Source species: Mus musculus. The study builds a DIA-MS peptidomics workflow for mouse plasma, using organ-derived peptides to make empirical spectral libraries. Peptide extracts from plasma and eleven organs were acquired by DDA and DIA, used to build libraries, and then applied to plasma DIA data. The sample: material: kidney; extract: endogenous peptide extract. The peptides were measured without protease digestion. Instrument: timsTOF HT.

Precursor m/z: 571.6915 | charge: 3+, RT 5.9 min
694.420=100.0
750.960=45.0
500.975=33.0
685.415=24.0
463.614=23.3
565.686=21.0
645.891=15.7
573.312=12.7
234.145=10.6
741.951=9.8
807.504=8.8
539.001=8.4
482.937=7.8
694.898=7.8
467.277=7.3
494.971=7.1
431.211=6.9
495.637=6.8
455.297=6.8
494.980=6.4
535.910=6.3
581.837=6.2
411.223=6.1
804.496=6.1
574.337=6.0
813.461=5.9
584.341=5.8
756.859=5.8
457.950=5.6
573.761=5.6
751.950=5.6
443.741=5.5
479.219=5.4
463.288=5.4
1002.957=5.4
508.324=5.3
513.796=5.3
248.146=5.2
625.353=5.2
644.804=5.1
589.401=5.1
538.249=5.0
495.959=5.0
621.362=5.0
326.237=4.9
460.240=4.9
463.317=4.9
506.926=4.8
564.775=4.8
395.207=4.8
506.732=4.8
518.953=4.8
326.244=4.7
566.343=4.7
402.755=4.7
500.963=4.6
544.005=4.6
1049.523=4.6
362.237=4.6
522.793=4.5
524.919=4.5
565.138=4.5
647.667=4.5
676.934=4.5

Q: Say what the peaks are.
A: 234.145 is y_2 | 362.237 is y_3 | 589.401 is y_5 | 804.496 is y_7 | 402.755 is y_7++ | 467.277 is y_8++ | 581.837 is y_10++ | 645.891 is y_11++ | 694.420 is y_12++ | 750.960 is y_13++ | 500.975 is y_13+++ | 807.504 is y_14++ | 326.244 is b_3 | 455.297 is b_8++ | 685.415 is y_12-H2O++ | 741.951 is y_13-H2O++ | 565.686 is p-H2O+++ | 584.341 is internal-PKKTE

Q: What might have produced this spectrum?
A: VLLPKKTESQKVKSK
P(correct): 99%